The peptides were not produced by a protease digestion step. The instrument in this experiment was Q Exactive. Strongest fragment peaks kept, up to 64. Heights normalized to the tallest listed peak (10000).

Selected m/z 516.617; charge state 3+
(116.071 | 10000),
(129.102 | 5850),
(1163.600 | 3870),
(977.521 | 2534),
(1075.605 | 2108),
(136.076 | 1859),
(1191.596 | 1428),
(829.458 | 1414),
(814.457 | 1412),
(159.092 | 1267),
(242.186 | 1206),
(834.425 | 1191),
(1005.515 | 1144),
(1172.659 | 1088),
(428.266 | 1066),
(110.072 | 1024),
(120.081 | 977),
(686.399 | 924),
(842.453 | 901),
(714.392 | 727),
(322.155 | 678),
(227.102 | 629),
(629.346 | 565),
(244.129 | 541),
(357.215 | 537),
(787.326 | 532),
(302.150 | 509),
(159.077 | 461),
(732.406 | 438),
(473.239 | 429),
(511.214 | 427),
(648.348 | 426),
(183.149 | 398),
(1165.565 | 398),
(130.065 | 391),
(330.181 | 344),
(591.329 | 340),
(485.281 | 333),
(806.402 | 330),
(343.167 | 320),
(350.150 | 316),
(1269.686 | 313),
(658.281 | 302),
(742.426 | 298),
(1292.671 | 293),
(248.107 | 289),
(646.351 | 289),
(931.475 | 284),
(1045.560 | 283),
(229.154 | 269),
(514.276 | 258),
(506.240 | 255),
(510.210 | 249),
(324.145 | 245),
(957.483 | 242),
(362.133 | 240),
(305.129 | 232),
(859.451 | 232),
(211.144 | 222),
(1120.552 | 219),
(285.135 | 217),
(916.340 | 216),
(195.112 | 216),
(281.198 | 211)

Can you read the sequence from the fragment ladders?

Precursor (3+) at m/z 516.617: neutral mass 1546.829 Da.

y ladder (C-terminus first), start = water + proton (19.018):
y1 116.071: +97.053 = P
y ion 473.239: +357.168 = unidentified residues
y ion 629.346: +156.107 = R
y ion 742.426: +113.080 = L/I
y ion 829.458: +87.032 = S
Spacing between the final y ion and MH+: 718.38 = unidentified residues

With a proton (1.007) as the starting point, the b ladder from the N-terminus reads:
b2 242.186: +241.179 = a gap consistent with K + L/I
b3 428.266: +186.080 = W
b4 591.329: +163.063 = Y
b ion 1075.605: +484.276 = unidentified residues
b ion 1172.659: +97.054 = P
Going from the last b ion to the whole peptide (MH+ minus water): 357.17 = unidentified residues

b 591.329 plus y 829.458 differs from the neutral mass plus two protons by 128.06 = Q
b 1172.659 plus y 116.071 differs from the neutral mass plus two protons by 260.11 = a gap consistent with L/I + M(+15.99), or P + Y

These steps get as far as [241.179]WYQSLRP[260.11]P, leaving the gaps open. Any L could be I.

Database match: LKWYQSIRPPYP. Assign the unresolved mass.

241.179 = LK (calculated 241.179)
260.11 = PY (calculated 260.116)
The peptide's calculated mass is 1546.830 Da.

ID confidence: 99%
Fragment assignments: [(116.071, "y1"), (136.076, "immonium Y"), (159.092, "immonium W"), (242.186, "b2"), (428.266, "b3"), (473.239, "y4"), (485.281, "internal QSIR"), (514.276, "internal RPPY"), (591.329, "b4"), (629.346, "y5"), (742.426, "y6"), (829.458, "y7"), (1075.605, "b8"), (1172.659, "b9")]